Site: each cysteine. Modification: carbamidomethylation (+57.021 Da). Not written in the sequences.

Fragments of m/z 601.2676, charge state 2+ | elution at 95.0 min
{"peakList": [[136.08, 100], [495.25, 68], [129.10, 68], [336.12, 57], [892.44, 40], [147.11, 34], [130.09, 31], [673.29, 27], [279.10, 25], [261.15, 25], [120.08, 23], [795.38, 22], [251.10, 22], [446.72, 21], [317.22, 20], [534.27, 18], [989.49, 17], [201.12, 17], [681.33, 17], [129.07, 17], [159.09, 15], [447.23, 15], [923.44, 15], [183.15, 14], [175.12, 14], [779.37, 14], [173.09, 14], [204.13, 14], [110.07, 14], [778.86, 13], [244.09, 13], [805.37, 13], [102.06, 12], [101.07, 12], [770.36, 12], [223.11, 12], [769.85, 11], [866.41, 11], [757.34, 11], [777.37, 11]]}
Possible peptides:
* (+27.99)-SYGANFSWNK (prob. 0.70)
* S(+27.99)YGANFSWNK (prob. 0.20)
From protein: NADH dehydrogenase [ubiquinone] iron-sulfur protein 4, mitochondrial (Ndufs4, Q9CXZ1)
Location: 159-168
Assignments (top candidate): 101.07 (internal-GA-CO), 120.08 (imm F), 129.07 (internal-GA), 129.10 (y1-H2O), 130.09 (y1-NH3), 136.08 (imm Y), 147.11 (y1), 159.09 (imm W), 251.10 (a2), 261.15 (y2), 279.10 (b2), 336.12 (b3), 447.23 (y3), 534.27 (y4), 681.33 (y5), 777.37 (y6-H2O), 795.38 (y6), 866.41 (y7), 923.44 (y8)

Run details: In terms of species, the sample is from Mus musculus. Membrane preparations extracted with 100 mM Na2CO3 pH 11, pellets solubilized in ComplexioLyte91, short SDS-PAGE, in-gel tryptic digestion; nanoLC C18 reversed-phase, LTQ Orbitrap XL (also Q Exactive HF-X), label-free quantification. Sample conditions: genotype: wild type; material: heart; extract: integral membrane fraction (carbonate-extracted); time: adult. Protease for the digest: trypsin.